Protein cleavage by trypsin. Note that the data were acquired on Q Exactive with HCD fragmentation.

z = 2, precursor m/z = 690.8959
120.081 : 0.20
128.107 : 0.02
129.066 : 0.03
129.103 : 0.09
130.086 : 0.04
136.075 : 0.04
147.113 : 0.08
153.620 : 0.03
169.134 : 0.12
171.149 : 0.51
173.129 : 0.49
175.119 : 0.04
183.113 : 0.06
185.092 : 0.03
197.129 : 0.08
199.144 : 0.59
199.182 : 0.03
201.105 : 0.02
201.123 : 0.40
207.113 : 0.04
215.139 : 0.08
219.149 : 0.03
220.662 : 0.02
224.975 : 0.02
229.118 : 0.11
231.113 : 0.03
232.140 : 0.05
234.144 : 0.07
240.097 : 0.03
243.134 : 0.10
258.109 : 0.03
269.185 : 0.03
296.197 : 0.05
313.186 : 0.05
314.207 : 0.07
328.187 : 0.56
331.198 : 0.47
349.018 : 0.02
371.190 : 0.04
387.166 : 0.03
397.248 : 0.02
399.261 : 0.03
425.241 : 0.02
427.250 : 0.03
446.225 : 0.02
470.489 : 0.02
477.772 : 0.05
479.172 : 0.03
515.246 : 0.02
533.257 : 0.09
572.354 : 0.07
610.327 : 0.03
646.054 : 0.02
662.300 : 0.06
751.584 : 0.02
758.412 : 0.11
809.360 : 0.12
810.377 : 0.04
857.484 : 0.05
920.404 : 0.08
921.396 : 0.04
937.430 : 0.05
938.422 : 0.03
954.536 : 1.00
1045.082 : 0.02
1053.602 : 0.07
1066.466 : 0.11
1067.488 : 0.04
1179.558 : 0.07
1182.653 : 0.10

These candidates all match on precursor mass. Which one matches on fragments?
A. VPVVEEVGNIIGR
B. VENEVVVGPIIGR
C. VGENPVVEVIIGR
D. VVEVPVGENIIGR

The answer is VVEVPVGENIIGR, option D.

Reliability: firm
Matched peaks: 954.536 is y9+; 199.144 is b2+; 328.187 is b3+; 171.149 is a2+; 201.123 is int VE-CO; 169.134 is int VP-CO; 758.412 is y7+; 229.118 is int VE; 1182.653 is y11+; 197.129 is int VP; 572.354 is y5+; 1053.602 is y10+; 296.197 is int VPV; 857.484 is y8+; 232.140 is y2+; 477.772 is y9++; 175.119 is y1+; 399.261 is a4+; 427.250 is b4+; 425.241 is int VEVP